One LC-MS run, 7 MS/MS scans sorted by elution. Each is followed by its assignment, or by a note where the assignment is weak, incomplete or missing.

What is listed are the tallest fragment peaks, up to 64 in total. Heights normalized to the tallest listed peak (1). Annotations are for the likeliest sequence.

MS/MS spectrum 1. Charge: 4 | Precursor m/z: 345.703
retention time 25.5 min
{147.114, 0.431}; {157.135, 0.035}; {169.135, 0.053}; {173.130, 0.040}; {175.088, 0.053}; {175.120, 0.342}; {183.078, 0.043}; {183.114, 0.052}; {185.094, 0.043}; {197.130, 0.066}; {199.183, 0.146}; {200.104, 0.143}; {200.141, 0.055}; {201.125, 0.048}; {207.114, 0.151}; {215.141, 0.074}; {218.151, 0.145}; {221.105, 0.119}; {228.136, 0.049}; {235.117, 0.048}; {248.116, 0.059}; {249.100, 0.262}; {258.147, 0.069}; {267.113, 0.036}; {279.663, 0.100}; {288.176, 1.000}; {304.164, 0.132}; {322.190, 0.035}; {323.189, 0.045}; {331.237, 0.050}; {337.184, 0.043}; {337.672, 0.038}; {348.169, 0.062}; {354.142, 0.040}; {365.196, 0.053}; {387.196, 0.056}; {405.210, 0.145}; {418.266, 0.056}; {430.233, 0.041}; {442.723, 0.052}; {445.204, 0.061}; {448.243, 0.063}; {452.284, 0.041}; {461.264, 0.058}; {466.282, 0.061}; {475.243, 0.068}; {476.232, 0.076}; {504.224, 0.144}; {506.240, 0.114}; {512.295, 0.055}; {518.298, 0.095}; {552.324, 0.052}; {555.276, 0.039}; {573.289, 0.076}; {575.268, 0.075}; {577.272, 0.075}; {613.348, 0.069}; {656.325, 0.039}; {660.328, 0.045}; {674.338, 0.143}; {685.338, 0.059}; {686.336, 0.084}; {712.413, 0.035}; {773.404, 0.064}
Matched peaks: y1+ at 147.114, y2-H2O+ at 200.141, y2-NH3+ at 201.125, y2+ at 218.151, y3+ at 331.237, y7++ at 452.284, y9++ at 552.324
Top candidate: IYAEHKH[Carbamidomethyl]IIAK
P(correct): 0.15
Other possibilities: IYAEHK[Carbamidomethyl]HIIAK (0.15); IYAEH[Carbamidomethyl]KHIIAK (0.10); other (0.60)
The fragments leave the site open.

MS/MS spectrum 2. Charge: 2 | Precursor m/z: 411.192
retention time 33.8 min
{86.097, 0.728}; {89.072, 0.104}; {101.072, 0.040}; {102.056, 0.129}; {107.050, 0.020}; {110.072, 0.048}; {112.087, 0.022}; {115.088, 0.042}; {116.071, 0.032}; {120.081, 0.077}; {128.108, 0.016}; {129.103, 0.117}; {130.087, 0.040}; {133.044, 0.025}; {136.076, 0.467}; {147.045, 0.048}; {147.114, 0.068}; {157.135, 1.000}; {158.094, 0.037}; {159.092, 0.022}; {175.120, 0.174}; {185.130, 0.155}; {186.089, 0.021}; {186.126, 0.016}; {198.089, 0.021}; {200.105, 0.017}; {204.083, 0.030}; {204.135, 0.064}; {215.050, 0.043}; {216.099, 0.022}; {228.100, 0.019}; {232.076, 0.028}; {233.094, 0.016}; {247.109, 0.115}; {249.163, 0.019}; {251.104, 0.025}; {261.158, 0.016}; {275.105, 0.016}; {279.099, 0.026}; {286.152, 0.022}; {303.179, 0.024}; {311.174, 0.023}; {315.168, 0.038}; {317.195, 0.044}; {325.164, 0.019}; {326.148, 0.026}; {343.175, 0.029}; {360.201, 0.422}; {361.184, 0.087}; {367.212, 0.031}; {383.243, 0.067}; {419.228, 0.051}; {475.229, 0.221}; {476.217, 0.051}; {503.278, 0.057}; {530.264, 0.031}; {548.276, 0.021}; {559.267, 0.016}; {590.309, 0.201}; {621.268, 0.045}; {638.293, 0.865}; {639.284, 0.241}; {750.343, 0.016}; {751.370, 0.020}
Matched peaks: imm(R-NH3) at 112.087, imm(C(cam)) at 133.044, y1-NH3+ at 158.094, imm(W) at 159.092, y1+ at 175.120, a2+ at 204.083, b2+ at 232.076, y3+ at 317.195, y4+ at 503.278, y5+ at 590.309, y6+ at 750.343
Top candidate: AC[Carbamidomethyl]SWAAR
P(correct): 0.75
Other possibilities: other (0.25)

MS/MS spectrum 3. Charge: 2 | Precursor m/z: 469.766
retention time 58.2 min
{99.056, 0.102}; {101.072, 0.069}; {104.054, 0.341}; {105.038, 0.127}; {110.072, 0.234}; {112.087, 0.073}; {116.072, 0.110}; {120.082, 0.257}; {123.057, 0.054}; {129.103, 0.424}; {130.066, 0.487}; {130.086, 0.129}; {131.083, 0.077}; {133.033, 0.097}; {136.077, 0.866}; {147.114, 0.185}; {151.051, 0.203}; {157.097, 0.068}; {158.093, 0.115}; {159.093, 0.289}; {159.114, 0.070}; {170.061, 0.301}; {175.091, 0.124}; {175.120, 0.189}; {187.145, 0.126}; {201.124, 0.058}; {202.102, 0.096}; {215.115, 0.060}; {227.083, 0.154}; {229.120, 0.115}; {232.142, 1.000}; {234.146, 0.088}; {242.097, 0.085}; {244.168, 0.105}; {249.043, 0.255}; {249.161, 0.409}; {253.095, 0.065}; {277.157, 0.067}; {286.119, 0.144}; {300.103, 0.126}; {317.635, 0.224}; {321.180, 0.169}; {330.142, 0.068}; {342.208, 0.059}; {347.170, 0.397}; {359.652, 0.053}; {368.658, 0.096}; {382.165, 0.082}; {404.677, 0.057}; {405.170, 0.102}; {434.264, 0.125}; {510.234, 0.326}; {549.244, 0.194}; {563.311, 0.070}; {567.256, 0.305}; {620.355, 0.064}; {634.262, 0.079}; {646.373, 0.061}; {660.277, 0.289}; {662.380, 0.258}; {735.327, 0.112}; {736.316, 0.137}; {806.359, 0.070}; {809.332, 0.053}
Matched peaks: y1-H2O+ at 129.103, y1-NH3+ at 130.086, imm(Y) at 136.077, y1+ at 147.114, y2+ at 234.146, a2+ at 249.161, b2+ at 277.157, y3+ at 321.180, internal-IVE at 342.208, y4+ at 434.264, y5+ at 563.311, y6+ at 662.380
Top candidate: YIVEISSK
P(correct): 0.95
Other possibilities: none close

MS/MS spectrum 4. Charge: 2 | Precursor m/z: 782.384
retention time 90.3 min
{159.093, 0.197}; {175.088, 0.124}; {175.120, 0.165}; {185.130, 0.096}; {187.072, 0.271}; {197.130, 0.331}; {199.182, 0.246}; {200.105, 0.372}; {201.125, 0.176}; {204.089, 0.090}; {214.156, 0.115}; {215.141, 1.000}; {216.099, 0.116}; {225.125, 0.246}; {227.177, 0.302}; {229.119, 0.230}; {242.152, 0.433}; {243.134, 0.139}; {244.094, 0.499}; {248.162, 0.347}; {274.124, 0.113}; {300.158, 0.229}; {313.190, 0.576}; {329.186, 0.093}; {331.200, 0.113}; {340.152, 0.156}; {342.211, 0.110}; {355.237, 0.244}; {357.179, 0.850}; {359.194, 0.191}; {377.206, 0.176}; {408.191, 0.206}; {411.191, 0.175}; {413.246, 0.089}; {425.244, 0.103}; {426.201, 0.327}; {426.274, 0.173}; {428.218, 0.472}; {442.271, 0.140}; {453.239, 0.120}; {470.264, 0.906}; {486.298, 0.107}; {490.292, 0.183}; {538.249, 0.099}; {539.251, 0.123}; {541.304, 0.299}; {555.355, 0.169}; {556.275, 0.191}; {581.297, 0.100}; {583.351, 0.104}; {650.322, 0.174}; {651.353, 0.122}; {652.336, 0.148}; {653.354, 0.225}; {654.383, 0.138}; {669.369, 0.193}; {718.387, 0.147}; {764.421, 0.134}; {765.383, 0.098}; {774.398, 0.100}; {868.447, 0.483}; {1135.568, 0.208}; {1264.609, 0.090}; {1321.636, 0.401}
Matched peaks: a2+ at 215.141, b2-H2O+ at 225.125, b2+ at 243.134, y2+ at 248.162, b3+ at 300.158, internal-ISQ at 329.186, y3-H2O+ at 359.194, y3+ at 377.206, b4-H2O+ at 411.191, y4+ at 490.292, y5+ at 653.354, y7+ at 868.447, y10+ at 1135.568, y11+ at 1264.609, y12+ at 1321.636
Top candidate: ELGED[Dehydrated]GISQYLETK
P(correct): 0.85
Other possibilities: other (0.15)

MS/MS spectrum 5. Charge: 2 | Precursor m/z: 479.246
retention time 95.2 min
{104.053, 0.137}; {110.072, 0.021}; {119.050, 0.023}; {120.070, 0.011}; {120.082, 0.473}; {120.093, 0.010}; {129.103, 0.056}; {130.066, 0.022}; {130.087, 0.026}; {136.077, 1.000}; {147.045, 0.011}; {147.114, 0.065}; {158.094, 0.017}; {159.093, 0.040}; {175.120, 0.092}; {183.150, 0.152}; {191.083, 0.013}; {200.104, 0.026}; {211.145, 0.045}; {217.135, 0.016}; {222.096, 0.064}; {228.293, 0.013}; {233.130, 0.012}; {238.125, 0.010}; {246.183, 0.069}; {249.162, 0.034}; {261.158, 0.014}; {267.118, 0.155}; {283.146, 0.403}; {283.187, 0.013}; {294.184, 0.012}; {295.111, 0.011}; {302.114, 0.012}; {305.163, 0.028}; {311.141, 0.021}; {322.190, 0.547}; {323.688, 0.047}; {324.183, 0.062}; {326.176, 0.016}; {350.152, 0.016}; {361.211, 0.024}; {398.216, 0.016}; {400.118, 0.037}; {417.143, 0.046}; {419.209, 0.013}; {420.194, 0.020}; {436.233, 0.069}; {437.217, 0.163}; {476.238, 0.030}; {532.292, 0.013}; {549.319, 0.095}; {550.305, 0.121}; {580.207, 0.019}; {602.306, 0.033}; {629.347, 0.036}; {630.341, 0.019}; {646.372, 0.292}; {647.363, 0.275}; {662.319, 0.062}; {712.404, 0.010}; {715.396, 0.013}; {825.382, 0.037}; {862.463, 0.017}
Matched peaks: imm(F) at 120.082, imm(Y) at 136.077, y1-NH3+ at 158.094, y1+ at 175.120, internal-PL-CO at 183.150, internal-PL at 211.145, a2+ at 283.146, y2-NH3+ at 305.163, b2+ at 311.141, y2+ at 322.190, y5++ at 324.183, internal-PLN[Deamidated] at 326.176, y3-H2O+ at 419.209, y3-NH3+ at 420.194, y3+ at 437.217, y4-H2O+ at 532.292, y4+ at 550.305
Top candidate: YFPLN[Deamidated]FR
P(correct): 0.99
Other possibilities: none close

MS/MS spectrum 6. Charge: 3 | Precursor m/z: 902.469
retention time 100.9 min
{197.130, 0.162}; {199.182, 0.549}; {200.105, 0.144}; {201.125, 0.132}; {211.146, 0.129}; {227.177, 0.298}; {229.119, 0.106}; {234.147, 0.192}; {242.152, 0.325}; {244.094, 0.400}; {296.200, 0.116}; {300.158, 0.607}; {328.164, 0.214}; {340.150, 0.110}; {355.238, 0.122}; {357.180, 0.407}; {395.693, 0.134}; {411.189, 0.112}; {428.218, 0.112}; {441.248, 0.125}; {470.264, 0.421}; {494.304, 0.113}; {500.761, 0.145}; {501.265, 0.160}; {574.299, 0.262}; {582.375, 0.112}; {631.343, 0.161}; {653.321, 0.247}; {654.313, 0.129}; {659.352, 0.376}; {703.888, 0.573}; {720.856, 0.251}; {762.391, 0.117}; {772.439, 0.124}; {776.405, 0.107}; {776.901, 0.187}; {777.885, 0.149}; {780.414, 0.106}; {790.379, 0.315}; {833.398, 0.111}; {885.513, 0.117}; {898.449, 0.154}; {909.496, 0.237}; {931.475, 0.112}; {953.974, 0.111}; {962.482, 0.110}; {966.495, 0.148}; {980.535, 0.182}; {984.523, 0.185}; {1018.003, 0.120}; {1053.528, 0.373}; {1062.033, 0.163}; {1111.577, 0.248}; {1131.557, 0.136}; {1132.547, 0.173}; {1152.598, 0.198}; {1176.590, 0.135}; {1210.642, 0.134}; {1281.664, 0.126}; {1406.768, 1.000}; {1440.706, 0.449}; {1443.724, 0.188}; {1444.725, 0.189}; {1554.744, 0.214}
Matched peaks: b6++ at 395.693, b8++ at 500.761, b8++ iso1 at 501.265, b9++ at 574.299, b5+ at 653.321, b12++ at 776.405, b12++ iso1 at 776.901, b6+ at 790.379, b16-NH3++ at 953.974, b16++ at 962.482, y8+ at 966.495, y9+ at 1053.528, y10+ at 1152.598, y12+ at 1443.724, y12+ iso1 at 1444.725
Top candidate: DRFPHHPLFIYQVSGEYELISR isolated at M+2
P(correct): 0.90
Other possibilities: none close

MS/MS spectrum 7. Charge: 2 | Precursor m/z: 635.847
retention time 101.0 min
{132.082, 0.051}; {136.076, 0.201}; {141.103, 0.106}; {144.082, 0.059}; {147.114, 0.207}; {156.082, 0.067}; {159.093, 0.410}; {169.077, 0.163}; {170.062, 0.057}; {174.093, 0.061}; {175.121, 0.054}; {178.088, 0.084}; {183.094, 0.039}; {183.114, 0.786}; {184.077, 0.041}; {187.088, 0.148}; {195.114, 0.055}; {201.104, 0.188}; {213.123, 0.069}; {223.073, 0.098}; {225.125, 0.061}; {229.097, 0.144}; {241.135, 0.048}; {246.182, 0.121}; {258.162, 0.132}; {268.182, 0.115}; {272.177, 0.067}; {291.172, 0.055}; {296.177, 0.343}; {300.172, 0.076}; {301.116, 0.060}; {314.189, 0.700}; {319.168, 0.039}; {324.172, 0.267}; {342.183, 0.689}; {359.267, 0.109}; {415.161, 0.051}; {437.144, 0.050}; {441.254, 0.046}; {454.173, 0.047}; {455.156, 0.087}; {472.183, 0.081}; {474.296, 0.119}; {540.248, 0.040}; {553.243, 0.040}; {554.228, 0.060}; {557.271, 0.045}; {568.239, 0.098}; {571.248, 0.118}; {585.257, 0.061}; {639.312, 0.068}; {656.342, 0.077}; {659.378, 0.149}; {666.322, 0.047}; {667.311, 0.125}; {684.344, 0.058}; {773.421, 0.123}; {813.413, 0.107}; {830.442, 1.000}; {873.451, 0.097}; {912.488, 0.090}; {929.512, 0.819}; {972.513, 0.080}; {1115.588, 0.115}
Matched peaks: y1+ at 147.114, imm(W) at 159.093, internal-GNG at 229.097, y2+ at 246.182, internal-GQD at 301.116, a2+ at 314.189, b2-H2O+ at 324.172, b2+ at 342.183, y3+ at 359.267, internal-NGQD at 415.161, b3+ at 441.254, y4+ at 474.296, y6+ at 659.378, y7+ at 773.421, y8-NH3+ at 813.413, y8+ at 830.442, y9-NH3+ at 912.488, y9+ at 929.512, y10+ at 1115.588
Top candidate: [Acetyl]-LWVGNGQDIVK
P(correct): 0.80
Other possibilities: other (0.20)

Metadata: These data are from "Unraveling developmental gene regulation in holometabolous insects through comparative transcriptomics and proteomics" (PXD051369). The biological material was derived from Bombyx mori. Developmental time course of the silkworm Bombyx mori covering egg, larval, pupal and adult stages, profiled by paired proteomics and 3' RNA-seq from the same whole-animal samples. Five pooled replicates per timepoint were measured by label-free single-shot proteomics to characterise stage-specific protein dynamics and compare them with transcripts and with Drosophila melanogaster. Sample conditions: material: whole animal; time: egg, freshly laid (white); stage: egg. Enzymatic digestion was performed using trypsin. Setup: Orbitrap Exploris 480, HCD.